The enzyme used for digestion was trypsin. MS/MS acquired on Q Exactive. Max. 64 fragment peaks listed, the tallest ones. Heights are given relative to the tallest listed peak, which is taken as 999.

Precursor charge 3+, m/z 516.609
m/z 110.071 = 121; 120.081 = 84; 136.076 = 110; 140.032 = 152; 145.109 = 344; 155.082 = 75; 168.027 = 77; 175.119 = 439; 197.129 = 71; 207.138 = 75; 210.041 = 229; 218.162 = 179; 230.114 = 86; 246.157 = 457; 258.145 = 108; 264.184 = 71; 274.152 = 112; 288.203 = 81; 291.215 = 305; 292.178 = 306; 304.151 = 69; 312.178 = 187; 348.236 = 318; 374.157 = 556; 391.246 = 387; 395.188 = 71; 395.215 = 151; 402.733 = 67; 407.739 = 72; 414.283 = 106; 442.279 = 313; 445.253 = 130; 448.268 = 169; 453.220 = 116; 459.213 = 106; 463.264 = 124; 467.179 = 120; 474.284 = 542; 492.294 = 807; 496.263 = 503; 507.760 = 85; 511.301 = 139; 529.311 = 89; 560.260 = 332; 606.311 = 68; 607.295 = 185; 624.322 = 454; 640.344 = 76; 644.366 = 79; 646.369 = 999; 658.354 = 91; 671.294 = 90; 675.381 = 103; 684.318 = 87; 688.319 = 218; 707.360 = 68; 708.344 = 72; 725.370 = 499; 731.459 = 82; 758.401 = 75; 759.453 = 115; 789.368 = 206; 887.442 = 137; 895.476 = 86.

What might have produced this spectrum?
(+144.10)-FVTPGLTQTM(+15.99)HR
How sure: confident
Could also be: none

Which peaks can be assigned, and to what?
- 175.12: y1 +R
- 312.18: y2 +H
- 459.21: y3 +M(+15.99)
- 560.26: y4 +T
- 688.32: y5 +Q
- 789.37: y6 +T
- 395.19: y6^2
- 292.18: b1 +(+144.10)-F
- 391.25: b2 +V
- 492.29: b3 +T
- 646.37: b5 +PG
- 759.45: b6 +L
- 395.22: y3-64
- 496.26: y4-64
- 624.32: y5-64
- 671.29: y5-17
- 725.37: y6-64
- 895.48: y8-64
- 474.28: b3-18
- 264.18: a1
- 731.46: a6
- 155.08: PG internal
- 230.11: TQ internal
- 110.07: H immonium
- 120.08: F immonium
- 145.11: tag ion

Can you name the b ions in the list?
b1, b2, b3, b5 and b6.

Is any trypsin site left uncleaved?
No site was missed.

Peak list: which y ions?
y1, y2, y3, y4, y5 and y6.

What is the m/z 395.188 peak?
The signal at m/z 395.188 is annotated y6^2: the last 6 residues (TQTMHR), charge 2+.